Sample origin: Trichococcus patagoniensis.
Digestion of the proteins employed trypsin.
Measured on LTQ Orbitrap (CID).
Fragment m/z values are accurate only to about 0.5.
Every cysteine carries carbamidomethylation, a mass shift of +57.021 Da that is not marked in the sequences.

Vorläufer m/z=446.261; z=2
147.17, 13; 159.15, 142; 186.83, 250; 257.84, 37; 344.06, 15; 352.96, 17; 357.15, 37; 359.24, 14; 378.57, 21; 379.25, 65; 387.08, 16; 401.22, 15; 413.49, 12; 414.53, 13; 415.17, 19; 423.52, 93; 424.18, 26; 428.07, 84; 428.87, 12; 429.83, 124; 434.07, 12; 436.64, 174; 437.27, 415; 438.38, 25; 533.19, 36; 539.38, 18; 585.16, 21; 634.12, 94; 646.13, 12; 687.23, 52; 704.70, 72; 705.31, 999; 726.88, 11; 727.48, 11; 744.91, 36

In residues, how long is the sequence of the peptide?
Residues: 9.

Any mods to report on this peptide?
None.

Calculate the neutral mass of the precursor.
By the relation M = (m/z − 1.00728) × 2, M is 890.507 Da.

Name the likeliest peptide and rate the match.
SVATSSLVK
Chance of being right: 99%

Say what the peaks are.
159.15 a2 | 186.83 b2 | 257.84 b3 | 428.07 b5-H2O or y4-H2O | 437.27 precursor-H2O^2 | 634.12 y6 | 687.23 y7-H2O | 705.31 y7

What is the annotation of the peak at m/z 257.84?
That peak, m/z 257.84, is b3: the first 3 residues (SVA), charge 1+.

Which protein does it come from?
Arginine biosynthesis bifunctional protein ArgJ (argJ, A0A2T5IIL9), residues 301 to 309.